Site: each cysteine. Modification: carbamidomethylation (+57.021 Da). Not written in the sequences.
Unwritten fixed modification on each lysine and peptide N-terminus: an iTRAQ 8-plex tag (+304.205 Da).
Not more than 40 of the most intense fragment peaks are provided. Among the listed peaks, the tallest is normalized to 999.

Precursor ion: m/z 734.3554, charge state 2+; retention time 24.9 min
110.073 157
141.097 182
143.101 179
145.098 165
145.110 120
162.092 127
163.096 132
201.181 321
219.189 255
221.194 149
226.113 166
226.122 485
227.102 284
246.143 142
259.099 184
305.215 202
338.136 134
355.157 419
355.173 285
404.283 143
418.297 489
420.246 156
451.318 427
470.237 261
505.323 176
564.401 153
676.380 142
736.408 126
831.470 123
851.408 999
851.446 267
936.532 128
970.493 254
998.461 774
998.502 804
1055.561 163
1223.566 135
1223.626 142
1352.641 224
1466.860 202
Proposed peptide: ISACDFPQEP
Certainty: very high, 99%
Could also be: none
Modified residues: only the fixed ones | Monoisotopic mass: 1466.7018 Da | Error: -3.8 ppm | Intensity explained: 40% | Bonds covered: 7 of 9 | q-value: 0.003 | Precursor neutral mass: 1466.696 Da | Termini: one end was not made by the enzyme | Residues the ladder does not order: A3-C4, P7-Q8
Assigned peaks:
ion	m/z
y2-H2O	227.102
cleaved tag	305.215
y3-H2O	355.157
b1	418.297
b2	505.323
b4	736.408
b5	851.408
a6	970.493
b6	998.502
b8	1223.626
b9	1352.641

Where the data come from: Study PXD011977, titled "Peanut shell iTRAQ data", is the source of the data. The material is from Arachis hypogaea. Recorded for this sample: run type: fraction series; material: shell; extract: high-pH reversed-phase peptide fraction; itraq channels: mixed treatment conditions. Proteolysis was carried out with trypsin. The spectra were recorded on TripleTOF 5600.